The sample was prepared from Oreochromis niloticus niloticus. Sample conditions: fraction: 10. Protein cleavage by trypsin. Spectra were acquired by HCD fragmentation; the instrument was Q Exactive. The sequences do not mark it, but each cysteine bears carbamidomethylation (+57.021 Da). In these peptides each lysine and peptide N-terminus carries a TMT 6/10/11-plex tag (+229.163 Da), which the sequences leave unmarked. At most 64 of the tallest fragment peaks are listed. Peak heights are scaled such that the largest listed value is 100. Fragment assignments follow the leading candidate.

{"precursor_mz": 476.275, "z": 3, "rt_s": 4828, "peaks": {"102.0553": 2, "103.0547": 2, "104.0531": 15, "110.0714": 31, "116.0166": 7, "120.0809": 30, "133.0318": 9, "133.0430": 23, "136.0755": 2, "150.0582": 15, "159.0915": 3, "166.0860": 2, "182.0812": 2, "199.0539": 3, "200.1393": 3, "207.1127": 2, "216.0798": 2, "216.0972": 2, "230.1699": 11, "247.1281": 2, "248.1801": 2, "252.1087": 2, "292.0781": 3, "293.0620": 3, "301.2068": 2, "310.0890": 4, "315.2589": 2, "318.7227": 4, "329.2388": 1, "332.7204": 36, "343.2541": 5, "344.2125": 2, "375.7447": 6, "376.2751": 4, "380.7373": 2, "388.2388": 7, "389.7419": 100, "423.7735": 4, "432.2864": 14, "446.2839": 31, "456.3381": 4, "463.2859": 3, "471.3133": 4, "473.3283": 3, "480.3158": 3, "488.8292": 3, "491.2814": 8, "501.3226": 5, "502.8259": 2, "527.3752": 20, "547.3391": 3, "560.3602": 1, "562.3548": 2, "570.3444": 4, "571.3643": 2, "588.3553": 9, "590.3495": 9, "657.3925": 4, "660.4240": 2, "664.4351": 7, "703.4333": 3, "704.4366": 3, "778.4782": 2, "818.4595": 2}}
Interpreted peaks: 150.0582 [y1] | 310.0890 [y2] | 343.2541 [b1] | 456.3381 [b2] | 527.3752 [b3] | 664.4351 [b4] | 332.7204 [b4++] | 778.4782 [b5] | 389.7419 [b5++] | 446.2839 [b6++] | 502.8259 [b7++] | 292.0781 [y2-H2O] | 380.7373 [b5-H2O++] | 315.2589 [a1] | 252.1087 [int(HN)] | 104.0531 [imm(M)] | 110.0714 [imm(H)] | 133.0430 [imm(C(cam))] | 230.1699 [cleaved tag]
Proposed peptide: ILAHNLILCM - fair, 80%; ILAHNIILCM - speculative, 20%